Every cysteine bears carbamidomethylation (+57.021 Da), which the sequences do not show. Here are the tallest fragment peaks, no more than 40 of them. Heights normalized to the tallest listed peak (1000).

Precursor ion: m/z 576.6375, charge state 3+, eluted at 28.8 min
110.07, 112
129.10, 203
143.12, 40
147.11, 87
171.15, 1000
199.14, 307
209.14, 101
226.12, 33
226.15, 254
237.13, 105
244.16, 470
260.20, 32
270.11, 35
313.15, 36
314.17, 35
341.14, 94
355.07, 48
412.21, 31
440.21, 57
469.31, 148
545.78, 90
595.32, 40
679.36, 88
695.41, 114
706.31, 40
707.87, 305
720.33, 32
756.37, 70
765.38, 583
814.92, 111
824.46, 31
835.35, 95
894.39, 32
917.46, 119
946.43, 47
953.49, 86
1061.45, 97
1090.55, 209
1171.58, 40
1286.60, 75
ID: VVDGPAVHEEPEPKPK
Estimated probability: 99%
Other candidates: none
Modified residues: none | Molecular formula: C77H122N20O25 | Precursor mass error: +1.0 ppm | Share of listed intensity explained: 85% | Bond coverage: 12 of 15 | Order not shown by the fragments: P5-A6, P11-E12, P13-K14
Labelled peaks:
- immonium H, 110.07
- y1-H2O, 129.10
- y1, 147.11
- a2, 171.15
- b2, 199.14
- int. VH-CO, 209.14
- y2-H2O, 226.15
- int. VH, 237.13
- y2, 244.16
- int. DGP, 270.11
- b3, 314.17
- int. DGPA, 341.14
- y4, 469.31
- y9²⁺, 545.78
- y10²⁺, 595.32
- y12²⁺, 679.36
- y6, 695.41
- y13²⁺, 707.87
- y14-H2O²⁺, 756.37
- y14²⁺, 765.38
- y15²⁺, 814.92
- y7, 824.46
- y8, 953.49
- y9, 1090.55

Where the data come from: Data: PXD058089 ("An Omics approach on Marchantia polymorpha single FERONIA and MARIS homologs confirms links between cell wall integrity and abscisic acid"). Sample organism: Marchantia polymorpha. Conditions of this sample: run type: fraction series; material: thallus with rhizoids; pooled conditions: Tak-1, Tak-2, Mpfer-1, Mpmri-1; extract: strong cation exchange fractionation; fraction: SCX fraction 7. The peptides result from digestion with trypsin. MS2 spectra: HCD, acquired on Q Exactive Plus.